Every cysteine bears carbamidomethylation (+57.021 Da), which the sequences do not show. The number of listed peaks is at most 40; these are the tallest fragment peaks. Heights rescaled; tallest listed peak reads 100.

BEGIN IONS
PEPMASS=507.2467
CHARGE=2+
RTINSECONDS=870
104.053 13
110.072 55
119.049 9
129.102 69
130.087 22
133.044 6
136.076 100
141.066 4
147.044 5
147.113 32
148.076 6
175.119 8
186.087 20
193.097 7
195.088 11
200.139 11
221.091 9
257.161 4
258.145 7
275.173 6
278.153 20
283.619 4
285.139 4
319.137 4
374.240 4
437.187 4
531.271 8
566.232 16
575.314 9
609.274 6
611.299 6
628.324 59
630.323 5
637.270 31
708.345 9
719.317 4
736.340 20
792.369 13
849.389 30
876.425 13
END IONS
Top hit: HGGANEAVMK
P(correct): 0.99
Not ruled out: n/a
Modifications: none
Calculated monoisotopic mass: 1012.4760 Da
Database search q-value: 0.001
Measured neutral mass: 1012.479 Da
Stretches of unproven order: G3-N5
Ions assigned: imm M (104.053); imm H (110.072); y1-H2O (129.102); y1-NH3 (130.087); y1 (147.113); int GGA (186.087); b2 (195.088); y2 (278.153); b6++ (283.619); b7++ (319.137); b5 (437.187); b6 (566.232); a7 (609.274); b7 (637.270); a8 (708.345); b8-NH3 (719.317); b8 (736.340); y9 (876.425)

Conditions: This sample is of Bacillus amyloliquefaciens origin. Sample conditions: strain: Ba168 (CGMCC 6462); material: culture supernatant proteins; medium: inorganic nitrogen medium (glucose, ammonium sulfate); time: 72 h; extract: ammonium sulfate precipitate, tryptic digest. enzyme=trypsin. The instrument was Q Exactive.